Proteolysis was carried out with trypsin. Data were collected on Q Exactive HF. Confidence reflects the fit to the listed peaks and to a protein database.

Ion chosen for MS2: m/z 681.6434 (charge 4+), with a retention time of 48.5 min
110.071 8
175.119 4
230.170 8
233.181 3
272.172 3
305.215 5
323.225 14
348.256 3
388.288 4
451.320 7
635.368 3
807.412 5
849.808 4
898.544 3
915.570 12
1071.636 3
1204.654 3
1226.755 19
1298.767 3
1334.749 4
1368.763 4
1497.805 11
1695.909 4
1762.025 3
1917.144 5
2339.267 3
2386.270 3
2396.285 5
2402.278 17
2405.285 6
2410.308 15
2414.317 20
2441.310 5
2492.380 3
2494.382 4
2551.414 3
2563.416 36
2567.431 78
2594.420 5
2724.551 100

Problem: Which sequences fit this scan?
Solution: [+304.2071]-ASTAGDK[+304.2071]EEPTLPNK[+304.2071]PR - 0.99

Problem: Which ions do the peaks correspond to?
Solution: y8 = 1226.755, y5 = 915.570, b9 = 1497.805, y11 = 1917.144, tag ion = 305.215, b6 = 807.412, b11 = 1695.909, y1 = 175.119, b8 = 1368.763, y2 = 272.172, y5-NH3 = 898.544, a1 = 348.256, b4 = 635.368